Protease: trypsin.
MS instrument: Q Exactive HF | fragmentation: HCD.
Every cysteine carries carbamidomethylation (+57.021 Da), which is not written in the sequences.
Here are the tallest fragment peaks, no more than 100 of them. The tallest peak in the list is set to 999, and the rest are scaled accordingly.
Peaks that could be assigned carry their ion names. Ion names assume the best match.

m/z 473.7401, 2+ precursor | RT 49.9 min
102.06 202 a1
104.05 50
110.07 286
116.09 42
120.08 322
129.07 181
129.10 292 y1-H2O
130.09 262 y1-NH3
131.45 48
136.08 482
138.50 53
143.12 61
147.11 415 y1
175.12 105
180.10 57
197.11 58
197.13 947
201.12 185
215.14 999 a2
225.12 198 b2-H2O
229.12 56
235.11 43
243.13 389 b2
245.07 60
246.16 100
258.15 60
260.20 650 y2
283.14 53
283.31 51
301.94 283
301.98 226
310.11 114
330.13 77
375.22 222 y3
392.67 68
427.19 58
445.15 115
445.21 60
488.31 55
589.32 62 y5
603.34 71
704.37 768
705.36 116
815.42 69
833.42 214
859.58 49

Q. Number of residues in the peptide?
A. Residues: 8.

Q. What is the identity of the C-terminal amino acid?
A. Residue: lysine (K).

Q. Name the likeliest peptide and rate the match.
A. EIDDVDIK 95%

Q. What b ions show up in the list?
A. b2.